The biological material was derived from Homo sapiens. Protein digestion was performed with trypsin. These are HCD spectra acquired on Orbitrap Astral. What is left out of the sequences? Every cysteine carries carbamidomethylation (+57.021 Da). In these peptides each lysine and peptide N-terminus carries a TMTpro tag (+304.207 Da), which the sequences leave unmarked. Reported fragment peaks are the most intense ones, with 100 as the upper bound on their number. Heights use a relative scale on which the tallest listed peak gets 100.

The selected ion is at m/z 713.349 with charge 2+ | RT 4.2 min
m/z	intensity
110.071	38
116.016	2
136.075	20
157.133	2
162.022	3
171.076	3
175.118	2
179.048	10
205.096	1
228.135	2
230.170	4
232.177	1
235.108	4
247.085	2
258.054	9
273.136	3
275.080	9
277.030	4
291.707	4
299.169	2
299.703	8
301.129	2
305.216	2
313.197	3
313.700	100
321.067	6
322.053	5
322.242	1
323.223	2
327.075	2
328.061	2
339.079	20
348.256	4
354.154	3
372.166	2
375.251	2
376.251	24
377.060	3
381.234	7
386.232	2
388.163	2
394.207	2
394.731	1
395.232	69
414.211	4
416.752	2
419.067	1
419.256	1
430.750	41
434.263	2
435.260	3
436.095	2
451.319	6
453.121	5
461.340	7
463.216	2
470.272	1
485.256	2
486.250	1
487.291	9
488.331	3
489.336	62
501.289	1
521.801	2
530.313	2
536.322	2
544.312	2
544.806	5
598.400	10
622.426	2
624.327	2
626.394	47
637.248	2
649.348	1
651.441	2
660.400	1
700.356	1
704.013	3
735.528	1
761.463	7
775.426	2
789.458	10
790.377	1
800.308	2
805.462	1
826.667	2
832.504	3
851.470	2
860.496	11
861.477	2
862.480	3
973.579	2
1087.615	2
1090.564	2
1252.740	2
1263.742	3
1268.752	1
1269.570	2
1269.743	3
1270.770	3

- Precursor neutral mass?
  Neutral mass: 1424.683 Da; formula: (m/z − 1.00728) × 2.

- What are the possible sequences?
  AIHYALNCC (prob. 99%)

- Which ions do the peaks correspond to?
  [(179.048, "y1"), (339.079, "y2"), (453.121, "y3"), (637.248, "y5"), (800.308, "y6"), (376.251, "b1"), (489.336, "b2"), (626.394, "b3"), (789.458, "b4"), (395.232, "b4++"), (860.496, "b5"), (430.750, "b5++"), (973.579, "b6"), (487.291, "b6++"), (1087.615, "b7"), (544.312, "b7++"), (624.327, "b8++"), (321.067, "y2-H2O"), (436.095, "y3-NH3"), (386.232, "b4-H2O++"), (348.256, "a1"), (461.340, "a2"), (598.400, "a3"), (761.463, "a4"), (832.504, "a5"), (228.135, "int LN"), (235.108, "int YA"), (247.085, "int NC-CO"), (273.136, "int HY-CO"), (275.080, "int NC"), (299.169, "int ALN"), (301.129, "int HY"), (372.166, "int HYA"), (388.163, "int LNC"), (414.211, "int IHY"), (110.071, "immonium H"), (136.075, "immonium Y"), (305.216, "intact tag")]